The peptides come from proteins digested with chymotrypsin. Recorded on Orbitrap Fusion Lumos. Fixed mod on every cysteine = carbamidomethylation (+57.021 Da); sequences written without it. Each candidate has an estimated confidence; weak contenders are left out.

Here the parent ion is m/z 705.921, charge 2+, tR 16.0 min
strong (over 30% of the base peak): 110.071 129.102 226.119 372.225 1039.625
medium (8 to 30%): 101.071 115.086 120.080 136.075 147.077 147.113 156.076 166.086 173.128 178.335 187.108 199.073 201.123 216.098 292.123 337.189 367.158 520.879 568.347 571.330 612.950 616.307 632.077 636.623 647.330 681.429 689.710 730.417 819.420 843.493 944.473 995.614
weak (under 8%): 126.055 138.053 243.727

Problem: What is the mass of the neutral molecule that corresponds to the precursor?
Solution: 1409.827 Da [(m/z − 1.00728) × 2].

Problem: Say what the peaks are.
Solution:
y1+	147.113
y3+	372.225
y5+	568.347
y6+	681.429
y9+	995.614
b2+	201.123
b7+	730.417
b8+	843.493
b10+	1039.625
y1-H2O+	129.102
a2+	173.128
internal SQ	216.098
internal PQ	226.119
imm. Q	101.071

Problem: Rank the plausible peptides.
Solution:
#1 SLSQSKVLPVPQK (prob. 99%)